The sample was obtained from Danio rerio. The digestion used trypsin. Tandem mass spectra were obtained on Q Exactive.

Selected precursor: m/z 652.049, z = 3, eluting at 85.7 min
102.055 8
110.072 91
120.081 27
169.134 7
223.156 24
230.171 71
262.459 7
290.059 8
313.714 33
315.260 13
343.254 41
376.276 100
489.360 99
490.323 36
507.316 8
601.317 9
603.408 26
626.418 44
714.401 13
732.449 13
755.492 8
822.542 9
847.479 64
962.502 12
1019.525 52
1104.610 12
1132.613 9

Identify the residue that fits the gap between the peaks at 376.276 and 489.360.
A residue mass of 113.084, that of leucine or isoleucine (L/I), matches the observed gap of 113.084.

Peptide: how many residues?
13 residues long.

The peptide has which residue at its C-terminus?
That is lysine (K).

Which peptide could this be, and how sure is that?
* [TMT6plex]-IFLEDN[Deamidated]GLPVHIK[TMT6plex] (prob. 99%)

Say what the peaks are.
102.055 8 imm(E)
110.072 91 imm(H)
120.081 27 imm(F)
169.134 7 unassigned
223.156 24 unassigned
230.171 71 cleaved tag
262.459 7 unassigned
290.059 8 unassigned
313.714 33 y3(2+)
315.260 13 a1
343.254 41 b1
376.276 100 y1
489.360 99 y2
490.323 36 b2
507.316 8 unassigned
601.317 9 unassigned
603.408 26 b3
626.418 44 y3
714.401 13 unassigned
732.449 13 b4
755.492 8 unassigned
822.542 9 y5
847.479 64 b5
962.502 12 b6
1019.525 52 b7
1104.610 12 a8
1132.613 9 b8

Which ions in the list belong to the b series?
b1, b2, b3, b4, b5, b6, b7 and b8.

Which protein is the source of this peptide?
Cytochrome c oxidase subunit 7A1, mitochondrial (cox7a1, Q08CE7), residues 32 to 44.

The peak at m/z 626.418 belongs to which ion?
At m/z 626.418 the ion is y3, which denotes the last 3 residues (HIK), charge 1+.